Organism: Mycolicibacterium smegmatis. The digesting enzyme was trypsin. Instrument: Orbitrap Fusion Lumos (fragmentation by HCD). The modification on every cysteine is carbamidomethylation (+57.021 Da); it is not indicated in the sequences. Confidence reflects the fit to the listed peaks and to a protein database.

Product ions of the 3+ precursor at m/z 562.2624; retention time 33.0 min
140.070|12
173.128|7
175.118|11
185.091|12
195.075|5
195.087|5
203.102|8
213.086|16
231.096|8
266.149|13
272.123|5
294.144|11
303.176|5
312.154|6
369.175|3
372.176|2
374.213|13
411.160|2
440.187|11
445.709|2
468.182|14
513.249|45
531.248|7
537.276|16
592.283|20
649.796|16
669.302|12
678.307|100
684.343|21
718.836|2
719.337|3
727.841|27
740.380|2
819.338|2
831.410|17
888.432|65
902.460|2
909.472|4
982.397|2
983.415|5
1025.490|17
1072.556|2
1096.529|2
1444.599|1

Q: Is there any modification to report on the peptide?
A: No.

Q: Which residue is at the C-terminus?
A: Arginine, symbol R.

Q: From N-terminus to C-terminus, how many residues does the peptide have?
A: The peptide is 15 residues long.

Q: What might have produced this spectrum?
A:
- ETVGDSAHGFFYAQR (confident)

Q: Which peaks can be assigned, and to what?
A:
* 175.118 = y1
* 303.176 = y2
* 374.213 = y3
* 537.276 = y4
* 684.343 = y5
* 831.410 = y6
* 888.432 = y7
* 1025.490 = y8
* 513.249 = y8^2
* 1096.529 = y9
* 592.283 = y10^2
* 649.796 = y11^2
* 678.307 = y12^2
* 727.841 = y13^2
* 231.096 = b2
* 669.302 = y12-18^2
* 718.836 = y13-18^2
* 213.086 = b2-18
* 312.154 = b3-18
* 369.175 = b4-18
* 983.415 = b10-18
* 203.102 = a2
* 195.087 = HG internal
* 272.123 = VGD internal
* 411.160 = DSAH internal
* 719.337 = y13-18^2 13C